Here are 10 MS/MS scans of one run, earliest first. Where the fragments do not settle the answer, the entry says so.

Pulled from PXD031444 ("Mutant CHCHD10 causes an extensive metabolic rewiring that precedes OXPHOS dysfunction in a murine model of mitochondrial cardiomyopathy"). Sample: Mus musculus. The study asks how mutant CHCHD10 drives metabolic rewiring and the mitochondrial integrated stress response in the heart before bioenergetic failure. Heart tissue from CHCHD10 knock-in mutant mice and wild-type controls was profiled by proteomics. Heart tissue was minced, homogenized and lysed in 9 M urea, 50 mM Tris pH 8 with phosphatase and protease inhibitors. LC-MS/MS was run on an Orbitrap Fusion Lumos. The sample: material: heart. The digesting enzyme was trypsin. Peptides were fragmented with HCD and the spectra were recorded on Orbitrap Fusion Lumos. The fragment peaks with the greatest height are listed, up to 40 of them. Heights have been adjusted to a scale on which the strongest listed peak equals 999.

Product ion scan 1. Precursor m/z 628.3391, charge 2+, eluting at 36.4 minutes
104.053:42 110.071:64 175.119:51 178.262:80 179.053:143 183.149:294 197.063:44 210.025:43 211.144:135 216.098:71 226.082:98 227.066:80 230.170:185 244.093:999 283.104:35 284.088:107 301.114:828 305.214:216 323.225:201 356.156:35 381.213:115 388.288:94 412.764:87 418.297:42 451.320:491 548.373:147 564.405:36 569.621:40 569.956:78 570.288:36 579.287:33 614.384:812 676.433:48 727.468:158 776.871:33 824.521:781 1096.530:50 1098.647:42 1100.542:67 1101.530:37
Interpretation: NEGMPIYK[TMTpro] (99%)
Error: +2.7 ppm | Intensity explained: 75% | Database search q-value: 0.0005
Explained peaks: M immonium at 104.053; PI-28 internal at 183.149; PI internal at 211.144; a2 at 216.098; b2-18 at 226.082; b2-17 at 227.066; b2 at 244.093; b3-18 at 283.104; b3-17 at 284.088; b3 at 301.114; cleaved tag at 305.214; y4(2+) at 412.764; y1 at 451.320; y2 at 614.384; y3 at 727.468; y4 at 824.521

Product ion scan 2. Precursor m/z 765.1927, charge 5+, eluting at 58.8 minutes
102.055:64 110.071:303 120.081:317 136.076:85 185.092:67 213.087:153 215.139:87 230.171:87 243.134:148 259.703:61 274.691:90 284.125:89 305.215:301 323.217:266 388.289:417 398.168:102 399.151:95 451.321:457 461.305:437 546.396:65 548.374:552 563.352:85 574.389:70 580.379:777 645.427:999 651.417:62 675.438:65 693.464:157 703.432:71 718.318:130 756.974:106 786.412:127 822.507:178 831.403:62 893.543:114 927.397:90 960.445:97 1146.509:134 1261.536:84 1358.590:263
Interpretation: FK[TMTpro]LEAPDADELPRSDFDPGQDTYQHPPK[TMTpro] (90%)
Error: +2.0 ppm | Intensity explained: 74% | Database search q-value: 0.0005
Explained peaks: E immonium at 102.055; H immonium at 110.071; F immonium at 120.081; Y immonium at 136.076; PD-28 internal at 185.092; PD internal at 213.087; LE-28 internal at 215.139; LE internal at 243.134; y2(2+) at 274.691; APD internal at 284.125; cleaved tag at 305.215; y3(2+) at 323.217; DPGQ internal at 398.168; PDAD internal at 399.151; y1 at 451.321; K[TMTpro]L internal at 546.396; y2 at 548.374; b2-17 at 563.352; b2 at 580.379; y3 at 645.427; K[TMTpro]LE internal at 675.438; b3 at 693.464; PRSDFD internal at 718.318; y11(2+) at 786.412; b4 at 822.507; b5 at 893.543

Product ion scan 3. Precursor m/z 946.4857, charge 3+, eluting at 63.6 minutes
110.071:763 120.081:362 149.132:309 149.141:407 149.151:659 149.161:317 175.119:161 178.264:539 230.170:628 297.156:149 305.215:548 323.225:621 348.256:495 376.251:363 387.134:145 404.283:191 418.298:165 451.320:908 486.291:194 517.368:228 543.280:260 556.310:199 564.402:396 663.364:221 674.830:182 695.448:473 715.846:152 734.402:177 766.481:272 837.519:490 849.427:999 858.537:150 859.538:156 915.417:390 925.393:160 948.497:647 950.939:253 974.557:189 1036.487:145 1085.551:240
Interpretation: [TMTpro]-ATGEADVHFDTHEDAVAAMLK[TMTpro] at M+1 (99%)
Intensity explained: 59% | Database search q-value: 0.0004
Explained peaks: H immonium at 110.071; F immonium at 120.081; cleaved tag at 305.215; a1 at 348.256; b1 at 376.251; y1 at 451.320; b8(2+) at 543.280; y2 at 564.402; b4 at 663.364; y3 at 695.448; b11-18(2+) at 715.846; b5 at 734.402; y4 at 766.481; y5 at 837.519; b6 at 849.427; b14(2+) at 915.417; b7 at 948.497; b15(2+) at 950.939; b8 at 1085.551

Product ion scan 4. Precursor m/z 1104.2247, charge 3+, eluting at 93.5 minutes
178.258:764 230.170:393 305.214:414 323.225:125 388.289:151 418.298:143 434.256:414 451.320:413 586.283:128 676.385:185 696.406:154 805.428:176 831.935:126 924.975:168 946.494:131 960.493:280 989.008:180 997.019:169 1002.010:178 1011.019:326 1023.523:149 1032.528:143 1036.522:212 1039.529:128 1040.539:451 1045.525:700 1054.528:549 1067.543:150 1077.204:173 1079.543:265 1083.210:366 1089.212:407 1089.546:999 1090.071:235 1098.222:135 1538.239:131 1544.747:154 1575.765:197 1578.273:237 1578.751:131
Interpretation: [TMTpro]-ELEEISERLEEASGATSAQIEM[Oxidation]NK[TMTpro] and a sodium ion in place of a proton (+21.982 Da), position not fixed by the fragments (40%); else something unlisted (60%)
Explained peaks: cleaved tag at 305.214; b1 at 434.256; y1 at 451.320; b3 at 676.385; b4 at 805.428; precursor-18(3+) at 1098.222

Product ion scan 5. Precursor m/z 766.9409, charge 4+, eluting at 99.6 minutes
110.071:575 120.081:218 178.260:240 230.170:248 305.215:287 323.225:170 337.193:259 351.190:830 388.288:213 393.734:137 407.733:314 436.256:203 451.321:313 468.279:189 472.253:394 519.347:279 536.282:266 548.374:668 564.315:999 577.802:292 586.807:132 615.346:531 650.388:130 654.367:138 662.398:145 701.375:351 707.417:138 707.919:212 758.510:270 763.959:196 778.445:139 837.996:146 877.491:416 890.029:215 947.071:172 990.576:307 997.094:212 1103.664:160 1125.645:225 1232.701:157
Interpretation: [TMTpro]-MQHLEQTLNK[TMTpro]ELISQFLLNR at M+1 (99%)
Intensity explained: 60% | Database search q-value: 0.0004
Explained peaks: H immonium at 110.071; F immonium at 120.081; cleaved tag at 305.215; b3(2+) at 351.190; b4(2+) at 407.733; b1 at 436.256; b5(2+) at 472.253; b6(2+) at 536.282; b2 at 564.315; b7-18(2+) at 577.802; b7(2+) at 586.807; b11(3+) at 654.367; y5 at 662.398; b3 at 701.375; y7 at 877.491; y12(2+) at 890.029; y8 at 990.576; y14(2+) at 997.094; y9 at 1103.664; y16(2+) at 1125.645; y10 at 1232.701

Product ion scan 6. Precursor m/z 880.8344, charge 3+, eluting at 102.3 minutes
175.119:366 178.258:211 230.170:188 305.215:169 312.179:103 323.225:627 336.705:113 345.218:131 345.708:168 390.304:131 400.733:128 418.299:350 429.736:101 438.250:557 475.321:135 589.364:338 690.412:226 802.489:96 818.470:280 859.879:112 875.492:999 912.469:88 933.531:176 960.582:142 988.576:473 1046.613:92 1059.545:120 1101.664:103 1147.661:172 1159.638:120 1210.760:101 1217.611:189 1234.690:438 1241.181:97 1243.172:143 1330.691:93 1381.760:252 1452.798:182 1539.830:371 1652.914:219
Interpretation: no reliable match

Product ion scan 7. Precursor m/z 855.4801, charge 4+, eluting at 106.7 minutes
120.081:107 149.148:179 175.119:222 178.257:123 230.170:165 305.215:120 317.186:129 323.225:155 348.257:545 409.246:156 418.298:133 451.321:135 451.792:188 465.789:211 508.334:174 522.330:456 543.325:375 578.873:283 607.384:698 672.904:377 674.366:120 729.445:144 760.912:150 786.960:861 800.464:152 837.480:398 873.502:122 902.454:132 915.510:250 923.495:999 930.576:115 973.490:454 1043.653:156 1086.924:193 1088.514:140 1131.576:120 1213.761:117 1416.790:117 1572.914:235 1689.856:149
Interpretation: [TMTpro]-GRDLAILLGMLDPVEK[TMTpro]DANNMPVTAR at M+1 (99%)
Intensity explained: 73% | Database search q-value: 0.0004
Explained peaks: y1 at 175.119; cleaved tag at 305.215; b3(2+) at 317.186; b5(2+) at 409.246; b6(2+) at 465.789; b7(2+) at 522.330; y5 at 543.325; b8(2+) at 578.873; b9(2+) at 607.384; b10(2+) at 672.904; y6 at 674.366; b11(2+) at 729.445; y11(2+) at 760.912; b12(2+) at 786.960; b5-17 at 800.464; PVEK[TMTpro]D internal at 873.502; y8 at 902.454; b20(3+) at 915.510; y14(2+) at 923.495; b6 at 930.576; y9 at 973.490; b7 at 1043.653; y10 at 1088.514; y18(2+) at 1131.576; b9 at 1213.761; b12 at 1572.914

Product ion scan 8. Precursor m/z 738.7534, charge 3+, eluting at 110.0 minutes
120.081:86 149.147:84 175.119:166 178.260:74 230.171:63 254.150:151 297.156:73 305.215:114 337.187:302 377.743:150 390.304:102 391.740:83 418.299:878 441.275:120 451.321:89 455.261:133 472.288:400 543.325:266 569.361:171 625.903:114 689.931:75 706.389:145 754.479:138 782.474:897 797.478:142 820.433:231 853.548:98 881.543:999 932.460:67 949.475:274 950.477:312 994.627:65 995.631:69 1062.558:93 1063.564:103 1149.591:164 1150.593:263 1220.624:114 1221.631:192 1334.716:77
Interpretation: [TMTpro]-LPN[Ammonia-loss]GLVIASLENYAPLSR (70%); else something unlisted (30%)
Explained peaks: y1 at 175.119; cleaved tag at 305.215; a1 at 390.304; b1 at 418.299; y4-17 at 455.261; y4 at 472.288; y5 at 543.325; y6 at 706.389; a5 at 754.479; b5 at 782.474; y7 at 820.433; a6 at 853.548; b6 at 881.543; y8 at 949.475; y8 13C at 950.477; b7 at 994.627; b7 13C at 995.631; y9 at 1062.558; y9 13C at 1063.564; y10 at 1149.591; y11 at 1220.624

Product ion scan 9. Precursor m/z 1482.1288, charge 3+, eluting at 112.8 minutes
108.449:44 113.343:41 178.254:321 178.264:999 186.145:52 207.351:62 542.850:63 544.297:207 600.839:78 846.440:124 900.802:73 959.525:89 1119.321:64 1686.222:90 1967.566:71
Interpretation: [TMTpro]-FQEHLQLQNLGINPANIGFSTLTMESDK[TMTpro]FIC[Carbamidomethyl]IR at M+1 (55%); else something unlisted (45%)
Explained peaks: b6(2+) at 544.297; b7(2+) at 600.839; b4 at 846.440; b5 at 959.525

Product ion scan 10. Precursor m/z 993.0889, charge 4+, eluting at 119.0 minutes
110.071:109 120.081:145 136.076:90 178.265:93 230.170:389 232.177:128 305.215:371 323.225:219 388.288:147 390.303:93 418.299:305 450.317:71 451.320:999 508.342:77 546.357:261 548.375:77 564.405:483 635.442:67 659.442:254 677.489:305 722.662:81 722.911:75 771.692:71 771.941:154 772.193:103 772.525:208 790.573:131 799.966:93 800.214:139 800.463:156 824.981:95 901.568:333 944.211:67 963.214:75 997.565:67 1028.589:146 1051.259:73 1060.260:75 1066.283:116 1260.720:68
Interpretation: [TMTpro]-LQLLEPFDK[TMTpro]WDGK[TMTpro]DLEDLQ[Ammonia-loss]ILIK[TMTpro] (65%); else something unlisted (35%)
Explained peaks: F immonium at 120.081; cleaved tag at 305.215; a1 at 390.303; b1 at 418.299; y1 at 451.320; b2 at 546.357; y2 at 564.405; b3 at 659.442; y3 at 677.489; b4 at 772.525; y4 at 790.573; b5 at 901.568; b11(2+) at 997.565; b8 at 1260.720